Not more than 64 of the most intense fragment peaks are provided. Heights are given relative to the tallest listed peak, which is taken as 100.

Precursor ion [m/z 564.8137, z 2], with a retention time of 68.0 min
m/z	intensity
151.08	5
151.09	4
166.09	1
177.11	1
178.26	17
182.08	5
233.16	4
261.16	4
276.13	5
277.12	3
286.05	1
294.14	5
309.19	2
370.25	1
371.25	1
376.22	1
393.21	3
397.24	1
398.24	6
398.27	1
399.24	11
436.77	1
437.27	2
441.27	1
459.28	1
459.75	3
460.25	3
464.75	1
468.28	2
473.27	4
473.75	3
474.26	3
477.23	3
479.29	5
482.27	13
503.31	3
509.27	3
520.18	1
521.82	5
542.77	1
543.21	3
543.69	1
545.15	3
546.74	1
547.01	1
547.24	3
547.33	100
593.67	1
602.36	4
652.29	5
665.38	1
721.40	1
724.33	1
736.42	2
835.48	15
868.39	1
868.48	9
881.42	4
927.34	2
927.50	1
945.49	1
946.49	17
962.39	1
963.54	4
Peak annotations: 166.09 [y(1)]; 294.14 [y(2)]; 393.21 [y(3)]; 721.40 [y(6)]; 261.16 [b(2)]; 509.27 [b(4)]; 665.38 [b(5)]; 736.42 [b(6)]; 835.48 [b(7)]; 963.54 [b(8)]; 482.27 [b(8)²⁺]; 276.13 [y(2)-H2O]; 277.12 [y(2)-NH3]; 473.27 [b(8)-H2O²⁺]; 233.16 [a(2)]
Best hit: IFFTRAVQF (near certain, 99%)
PTMs: none
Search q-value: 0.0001
Protein: Endophilin-B2 (SH3GLB2, Q9NR46)
Protein positions: 14-22

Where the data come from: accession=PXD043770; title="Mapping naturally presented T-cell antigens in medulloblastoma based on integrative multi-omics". Organism: Homo sapiens. Recorded for this sample: material: brain tumor tissue; clinical group: medulloblastoma; extract: HLA class I immunoprecipitation (W6/32). Take into account that no protease digestion was applied to these peptides. How were the spectra acquired? On Orbitrap Fusion Lumos, using CID.